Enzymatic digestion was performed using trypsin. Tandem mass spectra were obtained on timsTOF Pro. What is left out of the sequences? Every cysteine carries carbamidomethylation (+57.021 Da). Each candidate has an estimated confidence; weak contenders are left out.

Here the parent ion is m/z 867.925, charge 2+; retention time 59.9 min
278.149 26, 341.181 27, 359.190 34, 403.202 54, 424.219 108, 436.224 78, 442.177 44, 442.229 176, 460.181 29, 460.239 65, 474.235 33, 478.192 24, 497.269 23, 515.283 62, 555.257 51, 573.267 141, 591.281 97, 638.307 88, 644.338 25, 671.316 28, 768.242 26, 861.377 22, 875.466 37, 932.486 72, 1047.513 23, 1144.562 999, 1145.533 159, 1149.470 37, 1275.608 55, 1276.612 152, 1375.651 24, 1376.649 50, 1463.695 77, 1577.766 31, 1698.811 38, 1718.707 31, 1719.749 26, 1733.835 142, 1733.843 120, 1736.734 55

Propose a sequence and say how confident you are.
SALSTMPDGPQTLSAMK
Match confidence: 0.99

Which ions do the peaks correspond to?
y2 (278.15), b4-18 (341.18), b4 (359.19), LSAM internal (403.20), y4 (436.22), b5-18 (442.23), b5 (460.24), b6-18 (573.27), b6 (591.28), y12(2+) (638.31), y8 (875.47), y9 (932.49), y10 (1047.51), y11 (1144.56), y12 (1275.61), y13 (1376.65), y14 (1463.70)

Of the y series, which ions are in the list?
y2, y4, y8, y9, y10, y11, y12, y13 and y14.

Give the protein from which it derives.
Complement component C5-1 (C5-1, Q8AYN9, Cyprinus carpio), residues 301 to 317 (other genes whose proteins hold it: 8).

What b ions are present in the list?
b4, b5 and b6.